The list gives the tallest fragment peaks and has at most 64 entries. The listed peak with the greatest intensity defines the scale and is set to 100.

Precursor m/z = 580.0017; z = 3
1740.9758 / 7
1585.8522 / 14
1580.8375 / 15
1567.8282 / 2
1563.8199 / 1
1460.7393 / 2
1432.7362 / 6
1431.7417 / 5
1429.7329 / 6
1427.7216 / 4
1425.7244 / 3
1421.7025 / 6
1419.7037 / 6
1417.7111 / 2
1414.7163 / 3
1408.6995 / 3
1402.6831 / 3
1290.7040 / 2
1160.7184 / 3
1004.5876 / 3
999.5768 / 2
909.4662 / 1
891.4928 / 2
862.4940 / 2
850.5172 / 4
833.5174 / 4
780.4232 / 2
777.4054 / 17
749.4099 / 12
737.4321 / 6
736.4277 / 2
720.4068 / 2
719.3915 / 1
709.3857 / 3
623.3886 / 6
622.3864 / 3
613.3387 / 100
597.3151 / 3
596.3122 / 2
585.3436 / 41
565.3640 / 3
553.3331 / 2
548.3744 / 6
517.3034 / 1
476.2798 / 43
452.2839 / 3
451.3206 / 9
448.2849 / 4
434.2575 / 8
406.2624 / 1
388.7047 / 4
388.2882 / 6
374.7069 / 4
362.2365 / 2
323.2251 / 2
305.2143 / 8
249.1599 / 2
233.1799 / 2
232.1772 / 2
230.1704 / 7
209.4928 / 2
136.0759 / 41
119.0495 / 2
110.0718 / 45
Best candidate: (tmtpro)-GNHYILNGNK(tmtpro)
Estimated probability: 99%
Mass error: +0.8 ppm; Intensity explained: 59%; Cleavages seen: 8 of 9; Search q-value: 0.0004; Protein's organism: Homo sapiens; Observed mass: 1736.983 Da; Order taken from the database: none
Fragment ions:
Imm-H: 110.0718
Imm-Y: 136.0759
intact tag: 305.2143
b1: 362.2365
b4²⁺: 388.7047
a2: 448.2849
y1: 451.3206
b2: 476.2798
y2: 565.3640
a3: 585.3436
b3-NH3: 596.3122
b3: 613.3387
y3: 622.3864
y4: 736.4277

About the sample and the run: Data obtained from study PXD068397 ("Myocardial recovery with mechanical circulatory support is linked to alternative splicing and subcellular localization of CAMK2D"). In terms of species, the sample is from Homo sapiens. Digestion enzyme: trypsin. For these measurements the instrument was Q Exactive HF-X. Processing: isotope clusters collapsed and converted to charge 1; other peaks left as measured.